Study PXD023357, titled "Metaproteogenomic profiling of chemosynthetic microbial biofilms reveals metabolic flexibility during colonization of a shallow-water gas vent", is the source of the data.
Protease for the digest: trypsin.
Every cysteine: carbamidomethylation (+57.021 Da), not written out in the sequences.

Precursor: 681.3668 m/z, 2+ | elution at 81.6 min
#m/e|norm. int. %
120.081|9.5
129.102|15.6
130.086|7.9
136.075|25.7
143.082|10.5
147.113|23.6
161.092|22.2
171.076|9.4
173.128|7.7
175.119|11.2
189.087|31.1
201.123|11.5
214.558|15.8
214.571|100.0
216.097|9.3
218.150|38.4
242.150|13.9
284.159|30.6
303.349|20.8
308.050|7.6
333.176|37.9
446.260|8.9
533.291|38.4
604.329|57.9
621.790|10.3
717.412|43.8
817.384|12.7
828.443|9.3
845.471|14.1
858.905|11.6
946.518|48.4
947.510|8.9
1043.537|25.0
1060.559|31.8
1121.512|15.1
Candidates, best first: {"TSLNTQIASIDAK": 0.99}
Formula: C57H100N16O22 | Calculated mass: 1360.7198 Da | Precursor mass error: -0.6 ppm | Intensity explained: 66% | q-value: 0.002 | Precursor neutral mass: 1360.719 Da | Termini: one end was not made by the enzyme
Labelled peaks:
- 147.113: y1 +K
- 218.150: y2 +A
- 333.176: y3 +D
- 446.260: y4 +I
- 533.291: y5 +S
- 604.329: y6 +A
- 717.412: y7 +I
- 845.471: y8 +Q
- 946.518: y9 +T
- 1060.559: y10 +N
- 189.087: b2 +TS
- 129.102: y1-H2O
- 130.086: y1-NH3
- 201.123: y2-NH3
- 828.443: y8-NH3
- 1043.537: y10-NH3
- 171.076: b2-H2O
- 284.159: b3-H2O
- 161.092: a2
- 216.097: internal NT
- 242.150: internal QI